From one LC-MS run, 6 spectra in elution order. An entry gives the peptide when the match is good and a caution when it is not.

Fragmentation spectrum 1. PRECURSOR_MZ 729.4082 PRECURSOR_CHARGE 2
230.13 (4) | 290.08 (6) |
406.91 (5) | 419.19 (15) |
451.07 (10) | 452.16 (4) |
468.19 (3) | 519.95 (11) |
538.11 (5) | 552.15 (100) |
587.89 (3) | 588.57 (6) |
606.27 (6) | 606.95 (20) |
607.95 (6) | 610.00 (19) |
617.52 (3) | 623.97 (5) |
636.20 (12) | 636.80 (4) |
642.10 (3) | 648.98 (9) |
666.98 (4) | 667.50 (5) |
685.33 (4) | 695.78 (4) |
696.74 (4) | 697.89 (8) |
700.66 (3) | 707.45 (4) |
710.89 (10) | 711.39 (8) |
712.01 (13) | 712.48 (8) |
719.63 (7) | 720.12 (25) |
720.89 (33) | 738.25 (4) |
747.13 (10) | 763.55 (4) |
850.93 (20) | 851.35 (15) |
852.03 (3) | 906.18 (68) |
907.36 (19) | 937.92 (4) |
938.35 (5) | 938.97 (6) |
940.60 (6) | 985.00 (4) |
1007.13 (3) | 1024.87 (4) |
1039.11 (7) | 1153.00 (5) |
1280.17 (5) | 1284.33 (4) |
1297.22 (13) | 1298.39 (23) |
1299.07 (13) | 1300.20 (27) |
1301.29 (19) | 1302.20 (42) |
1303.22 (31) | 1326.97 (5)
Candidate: (tmtpro)-NTSPSDTK(tmtpro) (0.55)
Annotation: 451.07: y1; 552.15: y2; 666.98: y3; 851.35: y5; 938.35: y6; 419.19: b1; 519.95: b2; 606.95: b3; 906.18: b6; 1007.13: b7; 720.12: parent-H2O++; 607.95: b3 isotope; 907.36: b6 isotope

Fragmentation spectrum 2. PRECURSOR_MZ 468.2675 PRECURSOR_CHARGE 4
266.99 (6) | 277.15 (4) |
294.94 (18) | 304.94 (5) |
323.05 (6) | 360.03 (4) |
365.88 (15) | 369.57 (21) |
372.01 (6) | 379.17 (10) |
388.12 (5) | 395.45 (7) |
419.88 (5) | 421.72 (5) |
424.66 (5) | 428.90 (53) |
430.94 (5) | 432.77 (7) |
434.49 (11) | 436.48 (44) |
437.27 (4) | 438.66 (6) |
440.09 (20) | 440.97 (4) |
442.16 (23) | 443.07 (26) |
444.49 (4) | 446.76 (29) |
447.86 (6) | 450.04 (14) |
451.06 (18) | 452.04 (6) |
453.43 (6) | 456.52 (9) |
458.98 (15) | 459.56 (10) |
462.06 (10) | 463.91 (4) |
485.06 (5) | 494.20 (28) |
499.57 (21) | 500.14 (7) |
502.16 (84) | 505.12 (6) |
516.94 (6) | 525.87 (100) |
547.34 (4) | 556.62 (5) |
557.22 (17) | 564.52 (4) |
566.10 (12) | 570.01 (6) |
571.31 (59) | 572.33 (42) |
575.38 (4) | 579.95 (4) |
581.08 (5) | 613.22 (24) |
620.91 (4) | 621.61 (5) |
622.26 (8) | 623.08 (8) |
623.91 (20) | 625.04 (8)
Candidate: no reliable match

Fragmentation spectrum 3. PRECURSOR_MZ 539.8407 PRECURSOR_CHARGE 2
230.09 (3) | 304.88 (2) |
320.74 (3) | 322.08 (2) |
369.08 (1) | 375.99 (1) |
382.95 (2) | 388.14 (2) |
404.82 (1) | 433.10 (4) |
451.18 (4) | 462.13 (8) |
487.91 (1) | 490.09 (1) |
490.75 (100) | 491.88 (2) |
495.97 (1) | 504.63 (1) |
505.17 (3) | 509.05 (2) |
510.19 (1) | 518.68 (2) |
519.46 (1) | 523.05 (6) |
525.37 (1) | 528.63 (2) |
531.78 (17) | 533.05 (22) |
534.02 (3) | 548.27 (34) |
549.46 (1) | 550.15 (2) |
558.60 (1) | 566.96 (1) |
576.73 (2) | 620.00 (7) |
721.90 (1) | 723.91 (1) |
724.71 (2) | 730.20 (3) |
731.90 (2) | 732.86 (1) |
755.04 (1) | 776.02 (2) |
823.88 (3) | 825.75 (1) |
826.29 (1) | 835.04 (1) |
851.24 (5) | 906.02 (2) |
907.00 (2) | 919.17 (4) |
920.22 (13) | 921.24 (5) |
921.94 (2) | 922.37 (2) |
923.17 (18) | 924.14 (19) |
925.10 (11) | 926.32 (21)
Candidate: not identified

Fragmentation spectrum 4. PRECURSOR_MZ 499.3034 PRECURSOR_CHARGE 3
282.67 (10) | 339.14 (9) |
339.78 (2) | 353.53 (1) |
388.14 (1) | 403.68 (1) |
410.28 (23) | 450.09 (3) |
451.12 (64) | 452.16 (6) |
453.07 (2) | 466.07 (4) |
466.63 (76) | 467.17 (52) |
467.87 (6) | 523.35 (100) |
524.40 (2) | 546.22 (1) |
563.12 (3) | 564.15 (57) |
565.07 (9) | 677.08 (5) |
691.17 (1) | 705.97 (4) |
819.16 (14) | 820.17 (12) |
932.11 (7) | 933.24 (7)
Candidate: (tmtpro)-GDNDLLLK(tmtpro) (0.85)
Annotation: 451.12: y1; 564.15: y2; 282.67: y2++; 677.08: y3; 339.14: y3++; 705.97: b4; 819.16: b5; 410.28: b5++; 932.11: b6; 466.63: b6++; 523.35: b7++; 563.12: a3; 452.16: y1 isotope; 565.07: y2 isotope

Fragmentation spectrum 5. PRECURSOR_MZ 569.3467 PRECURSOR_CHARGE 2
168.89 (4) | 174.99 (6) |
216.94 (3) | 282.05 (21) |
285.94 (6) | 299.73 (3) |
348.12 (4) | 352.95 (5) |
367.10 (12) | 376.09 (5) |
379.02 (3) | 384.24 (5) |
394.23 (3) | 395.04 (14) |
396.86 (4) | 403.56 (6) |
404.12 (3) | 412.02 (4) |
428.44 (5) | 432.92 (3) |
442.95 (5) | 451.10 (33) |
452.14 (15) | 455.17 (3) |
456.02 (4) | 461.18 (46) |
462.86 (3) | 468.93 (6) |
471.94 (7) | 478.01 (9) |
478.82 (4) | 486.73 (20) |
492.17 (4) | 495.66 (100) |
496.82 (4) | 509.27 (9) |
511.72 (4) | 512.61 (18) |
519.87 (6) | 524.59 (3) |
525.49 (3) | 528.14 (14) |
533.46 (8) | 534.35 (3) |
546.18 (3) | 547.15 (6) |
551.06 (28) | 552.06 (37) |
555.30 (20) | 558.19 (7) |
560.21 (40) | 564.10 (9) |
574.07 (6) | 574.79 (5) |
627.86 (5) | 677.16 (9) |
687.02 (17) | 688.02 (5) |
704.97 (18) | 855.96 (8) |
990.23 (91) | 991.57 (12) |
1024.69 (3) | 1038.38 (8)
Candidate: unassigned

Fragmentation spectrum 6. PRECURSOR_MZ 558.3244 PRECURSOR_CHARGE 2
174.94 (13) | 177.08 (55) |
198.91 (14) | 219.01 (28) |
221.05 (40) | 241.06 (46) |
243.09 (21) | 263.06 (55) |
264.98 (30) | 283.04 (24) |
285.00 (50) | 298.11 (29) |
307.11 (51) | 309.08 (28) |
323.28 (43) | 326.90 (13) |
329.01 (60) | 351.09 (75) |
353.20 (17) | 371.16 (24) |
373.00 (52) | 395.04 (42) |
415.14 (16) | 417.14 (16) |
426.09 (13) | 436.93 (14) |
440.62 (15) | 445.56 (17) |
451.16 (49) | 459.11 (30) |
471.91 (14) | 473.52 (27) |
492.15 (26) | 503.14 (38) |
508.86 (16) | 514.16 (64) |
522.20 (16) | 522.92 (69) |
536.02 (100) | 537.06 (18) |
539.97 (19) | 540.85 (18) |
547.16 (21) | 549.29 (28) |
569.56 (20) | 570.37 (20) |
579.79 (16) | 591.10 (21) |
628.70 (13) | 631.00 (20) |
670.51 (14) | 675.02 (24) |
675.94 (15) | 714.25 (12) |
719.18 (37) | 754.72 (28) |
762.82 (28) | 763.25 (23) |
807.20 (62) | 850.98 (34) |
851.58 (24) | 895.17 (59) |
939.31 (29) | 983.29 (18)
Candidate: unassigned

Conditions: The sample material stems from Bacillus phage SPO1. The sample: material: phage-infected cell lysate; extract: soluble protein after heat treatment (PISA); multiplexed conditions: buffer control, 3′3′-cGAMP 200 µM, 3′3′-cGG 200 µM; heat gradient 48–58 °C. Digest: trypsin. How were the spectra acquired? On Orbitrap Eclipse, using CID. Fragment tolerance: 0.5 m/z.